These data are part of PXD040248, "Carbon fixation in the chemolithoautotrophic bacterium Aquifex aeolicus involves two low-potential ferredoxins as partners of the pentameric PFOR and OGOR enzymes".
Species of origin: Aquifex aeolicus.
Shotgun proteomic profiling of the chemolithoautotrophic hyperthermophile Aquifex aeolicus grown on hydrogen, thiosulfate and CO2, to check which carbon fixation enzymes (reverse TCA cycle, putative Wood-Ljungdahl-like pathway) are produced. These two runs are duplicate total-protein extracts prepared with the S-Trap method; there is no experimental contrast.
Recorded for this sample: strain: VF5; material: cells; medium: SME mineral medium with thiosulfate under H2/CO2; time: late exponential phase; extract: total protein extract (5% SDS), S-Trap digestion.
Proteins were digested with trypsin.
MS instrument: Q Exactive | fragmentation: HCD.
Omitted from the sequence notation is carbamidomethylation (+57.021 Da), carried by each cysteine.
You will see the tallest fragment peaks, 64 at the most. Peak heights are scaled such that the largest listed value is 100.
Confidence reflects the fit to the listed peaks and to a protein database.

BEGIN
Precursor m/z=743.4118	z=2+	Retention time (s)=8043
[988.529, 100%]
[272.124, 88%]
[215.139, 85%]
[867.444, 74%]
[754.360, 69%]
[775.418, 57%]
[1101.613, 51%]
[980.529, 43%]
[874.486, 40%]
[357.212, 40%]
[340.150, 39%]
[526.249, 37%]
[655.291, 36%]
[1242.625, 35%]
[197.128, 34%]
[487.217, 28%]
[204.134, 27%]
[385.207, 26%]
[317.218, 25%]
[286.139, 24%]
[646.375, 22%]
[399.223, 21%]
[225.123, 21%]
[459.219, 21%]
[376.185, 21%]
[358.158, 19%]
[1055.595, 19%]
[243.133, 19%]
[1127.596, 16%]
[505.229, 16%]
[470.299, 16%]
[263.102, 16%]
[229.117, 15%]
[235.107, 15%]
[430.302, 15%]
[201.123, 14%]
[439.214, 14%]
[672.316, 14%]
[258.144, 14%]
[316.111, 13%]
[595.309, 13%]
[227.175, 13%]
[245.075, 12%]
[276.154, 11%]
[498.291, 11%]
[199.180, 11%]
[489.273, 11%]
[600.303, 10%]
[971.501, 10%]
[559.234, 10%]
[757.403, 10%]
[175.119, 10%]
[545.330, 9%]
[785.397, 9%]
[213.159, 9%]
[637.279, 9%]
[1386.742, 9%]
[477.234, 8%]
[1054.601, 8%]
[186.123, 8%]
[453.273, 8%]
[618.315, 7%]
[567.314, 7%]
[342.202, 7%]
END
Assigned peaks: 204.134: y2; 317.218: y3; 430.302: y4; 545.330: y5; 646.375: y6; 775.418: y7; 874.486: y8; 988.529: y9; 1101.613: y10; 1386.742: y13; 272.124: b3; 385.207: b4; 498.291: b5; 186.123: y2-H2O; 757.403: y7-H2O; 971.501: y9-NH3; 595.309: b6-NH3; 357.212: a4; 470.299: a5; 286.139: int GDL; 342.202: int DLL; 399.223: int GDLL
Hits:
- VGDLLNVETDILGK: 99%
Modifications: none
Precursor error: +0.3 ppm
Matched intensity: 41%
Bonds covered: 11 of 13
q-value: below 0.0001
Protein: Riboflavin synthase (ribE, O67604)
Protein positions: 172-185
Precursor neutral mass: 1484.809 Da